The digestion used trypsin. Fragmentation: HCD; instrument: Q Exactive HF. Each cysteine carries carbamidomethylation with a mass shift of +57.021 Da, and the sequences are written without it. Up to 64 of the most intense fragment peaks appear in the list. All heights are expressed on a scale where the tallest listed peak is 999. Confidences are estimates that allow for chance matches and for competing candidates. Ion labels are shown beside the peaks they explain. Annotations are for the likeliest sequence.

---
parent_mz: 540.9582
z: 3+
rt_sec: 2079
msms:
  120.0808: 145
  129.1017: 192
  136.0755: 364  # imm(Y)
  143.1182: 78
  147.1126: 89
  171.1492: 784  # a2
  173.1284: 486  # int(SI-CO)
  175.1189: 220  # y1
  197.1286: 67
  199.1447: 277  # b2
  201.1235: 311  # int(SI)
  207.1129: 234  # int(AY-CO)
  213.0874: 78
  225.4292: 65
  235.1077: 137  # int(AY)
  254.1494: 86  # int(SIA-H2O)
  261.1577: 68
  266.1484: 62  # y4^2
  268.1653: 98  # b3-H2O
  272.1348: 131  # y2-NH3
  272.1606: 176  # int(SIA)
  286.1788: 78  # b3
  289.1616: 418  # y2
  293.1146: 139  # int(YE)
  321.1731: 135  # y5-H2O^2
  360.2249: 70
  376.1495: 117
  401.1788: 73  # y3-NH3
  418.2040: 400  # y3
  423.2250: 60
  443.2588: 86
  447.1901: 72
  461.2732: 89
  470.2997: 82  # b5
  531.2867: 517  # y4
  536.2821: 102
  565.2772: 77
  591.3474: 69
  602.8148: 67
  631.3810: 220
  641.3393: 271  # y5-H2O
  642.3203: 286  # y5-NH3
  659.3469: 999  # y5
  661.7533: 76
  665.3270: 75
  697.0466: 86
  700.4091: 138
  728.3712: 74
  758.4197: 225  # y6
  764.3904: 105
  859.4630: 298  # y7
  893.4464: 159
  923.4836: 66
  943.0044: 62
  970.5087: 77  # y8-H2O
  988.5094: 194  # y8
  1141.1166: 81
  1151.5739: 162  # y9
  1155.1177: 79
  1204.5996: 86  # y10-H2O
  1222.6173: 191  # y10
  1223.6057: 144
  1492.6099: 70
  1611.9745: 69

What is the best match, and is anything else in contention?
VVSIAYETVQLENR 0.99

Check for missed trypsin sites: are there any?
None were missed.

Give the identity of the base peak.
m/z 659.3469 is assigned as y5, that is, the last 5 residues (QLENR), charge 1+.

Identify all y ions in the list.
y1, y2, y3, y4, y5, y6, y7, y8, y9 and y10.